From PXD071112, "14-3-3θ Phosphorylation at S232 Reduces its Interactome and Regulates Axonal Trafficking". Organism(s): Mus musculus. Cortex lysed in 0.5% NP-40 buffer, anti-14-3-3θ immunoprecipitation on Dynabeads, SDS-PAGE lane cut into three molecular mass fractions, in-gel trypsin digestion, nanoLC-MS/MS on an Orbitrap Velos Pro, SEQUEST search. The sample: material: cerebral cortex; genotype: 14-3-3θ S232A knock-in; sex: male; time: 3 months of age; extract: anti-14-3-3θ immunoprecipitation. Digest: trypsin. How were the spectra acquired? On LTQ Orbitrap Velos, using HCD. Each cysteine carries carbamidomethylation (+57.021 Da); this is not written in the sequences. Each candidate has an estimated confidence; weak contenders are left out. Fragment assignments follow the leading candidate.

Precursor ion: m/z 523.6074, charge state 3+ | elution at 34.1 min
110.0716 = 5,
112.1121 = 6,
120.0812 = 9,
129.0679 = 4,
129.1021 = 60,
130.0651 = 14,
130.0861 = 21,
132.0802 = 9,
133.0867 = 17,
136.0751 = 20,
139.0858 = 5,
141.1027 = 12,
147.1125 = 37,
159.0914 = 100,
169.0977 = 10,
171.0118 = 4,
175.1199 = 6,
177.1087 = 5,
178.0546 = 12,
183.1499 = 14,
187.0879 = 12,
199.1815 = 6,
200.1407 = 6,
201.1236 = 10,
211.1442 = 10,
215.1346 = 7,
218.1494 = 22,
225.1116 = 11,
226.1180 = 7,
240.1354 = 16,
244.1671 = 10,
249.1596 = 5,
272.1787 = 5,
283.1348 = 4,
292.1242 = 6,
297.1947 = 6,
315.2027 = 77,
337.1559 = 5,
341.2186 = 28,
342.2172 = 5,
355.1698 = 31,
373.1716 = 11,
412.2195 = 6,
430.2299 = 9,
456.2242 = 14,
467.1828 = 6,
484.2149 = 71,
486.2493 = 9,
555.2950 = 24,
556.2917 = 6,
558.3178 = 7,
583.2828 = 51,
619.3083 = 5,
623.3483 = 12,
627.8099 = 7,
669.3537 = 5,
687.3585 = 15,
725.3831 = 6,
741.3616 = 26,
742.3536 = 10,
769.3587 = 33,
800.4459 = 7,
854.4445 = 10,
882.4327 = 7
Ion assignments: 147.11 (y1 +K) | 218.15 (y2 +A) | 315.20 (y3 +P) | 430.23 (y4 +D) | 558.32 (y5 +K) | 687.36 (y6 +E) | 800.45 (y7 +I) | 355.17 (b3 +(+26.02)-RGD) | 484.21 (b4 +E) | 583.28 (b5 +V) | 769.36 (b6 +W) | 882.43 (b7 +I) | 627.81 (b10^2 +EKD) | 129.10 (y1-H2O) | 130.09 (y1-NH3) | 200.14 (y2-H2O) | 201.12 (y2-NH3) | 412.22 (y4-H2O) | 669.35 (y6-H2O) | 337.16 (b3-H2O) | 467.18 (b4-NH3) | 283.13 (b5-H2O^2) | 619.31 (b10-NH3^2) | 741.36 (a6) | 854.44 (a7) | 141.10 (PA-CO internal) | 169.10 (PA internal) | 373.17 (EKD internal) | 159.09 (W immonium)
Proposed sequence: (+26.02)-RGDEVWIEKDPAK
Estimated confidence: 85%
Calculated mass: 1567.7995 Da | Share of listed intensity explained: 66% | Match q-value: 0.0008 | Source protein: Complement C1q subcomponent subunit A (C1qa, P98086) | Position in protein: 211-223 | Taxon: Mus musculus | Measured neutral mass: 1567.800 Da | Residues the ladder does not order: R1-D3